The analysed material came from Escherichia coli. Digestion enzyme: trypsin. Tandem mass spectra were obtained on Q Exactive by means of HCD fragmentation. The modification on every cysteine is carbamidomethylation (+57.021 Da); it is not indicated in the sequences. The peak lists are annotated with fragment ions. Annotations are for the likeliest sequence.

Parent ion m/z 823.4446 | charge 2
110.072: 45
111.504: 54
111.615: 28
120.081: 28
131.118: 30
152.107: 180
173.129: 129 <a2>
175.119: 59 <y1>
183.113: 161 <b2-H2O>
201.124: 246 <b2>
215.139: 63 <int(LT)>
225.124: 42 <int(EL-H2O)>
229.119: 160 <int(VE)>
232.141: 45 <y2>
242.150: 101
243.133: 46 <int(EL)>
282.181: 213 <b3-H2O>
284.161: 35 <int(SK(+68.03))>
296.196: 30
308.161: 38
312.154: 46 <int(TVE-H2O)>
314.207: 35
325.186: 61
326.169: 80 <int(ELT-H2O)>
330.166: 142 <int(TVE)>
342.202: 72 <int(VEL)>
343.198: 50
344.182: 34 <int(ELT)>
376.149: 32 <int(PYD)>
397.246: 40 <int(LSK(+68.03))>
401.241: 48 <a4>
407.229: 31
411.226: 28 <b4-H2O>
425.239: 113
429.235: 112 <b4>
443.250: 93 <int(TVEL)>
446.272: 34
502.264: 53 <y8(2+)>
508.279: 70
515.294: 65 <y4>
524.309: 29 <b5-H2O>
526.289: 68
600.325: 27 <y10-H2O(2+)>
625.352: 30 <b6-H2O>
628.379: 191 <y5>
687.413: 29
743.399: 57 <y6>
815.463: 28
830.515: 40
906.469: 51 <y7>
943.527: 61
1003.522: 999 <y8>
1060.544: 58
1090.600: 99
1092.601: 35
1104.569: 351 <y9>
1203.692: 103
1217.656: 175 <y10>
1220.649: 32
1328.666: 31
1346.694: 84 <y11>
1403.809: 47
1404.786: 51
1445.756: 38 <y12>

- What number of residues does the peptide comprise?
  14 amino acid residues.

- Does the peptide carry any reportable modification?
  Yes. Reportable: crotonylation on K12.

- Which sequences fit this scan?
  VTVELTPYDLSK(+68.03)GR
Certainty: confident

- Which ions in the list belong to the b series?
  b2 and b4.